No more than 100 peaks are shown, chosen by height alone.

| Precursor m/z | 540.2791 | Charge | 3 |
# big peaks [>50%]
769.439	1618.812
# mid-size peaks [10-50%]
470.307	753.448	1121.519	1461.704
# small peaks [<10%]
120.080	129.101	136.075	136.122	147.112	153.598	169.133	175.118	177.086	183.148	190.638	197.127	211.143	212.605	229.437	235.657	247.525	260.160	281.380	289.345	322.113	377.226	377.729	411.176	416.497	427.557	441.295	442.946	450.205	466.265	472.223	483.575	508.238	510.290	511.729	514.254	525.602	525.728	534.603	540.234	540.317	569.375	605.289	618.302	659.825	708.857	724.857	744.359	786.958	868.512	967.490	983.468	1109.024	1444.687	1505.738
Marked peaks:
175.118 y1 +R
470.307 y4 +PVV
235.657 y4^2+
569.375 y5 +V
618.302 y11^2+
724.857 y13^2+ +NV
483.575 y13^3+
1505.738 y14 +G
1444.687 b14
744.359 y14-H2O^2+
466.265 b5-NH3
534.603 precursor-NH3^3+
1618.812 precursor
Candidate sequences: {"LGNVVEGNTQVPVVR, carrying a calcium ion in place of two protons (+37.947 Da) at an undetermined site": "40%"}
Measured neutral mass: 1617.815 Da

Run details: Organism(s): Arabidopsis thaliana. Co-immunoprecipitation with anti-YFP beads coupled to shotgun proteomics was used to identify proteins bound to the plastid protein MKIP1 in Arabidopsis lines expressing MKIP1-YFP, with untransformed wild-type (Col-0) plants as controls. Three independent experiments with multiple replicate plants were analysed separately. Recorded for this sample: strain: Col-0; extract: anti-YFP co-immunoprecipitate. The peptides come from proteins digested with trypsin. Which instrument? Q Exactive. Fragments with a clear isotope pattern were recalculated as singly charged ions.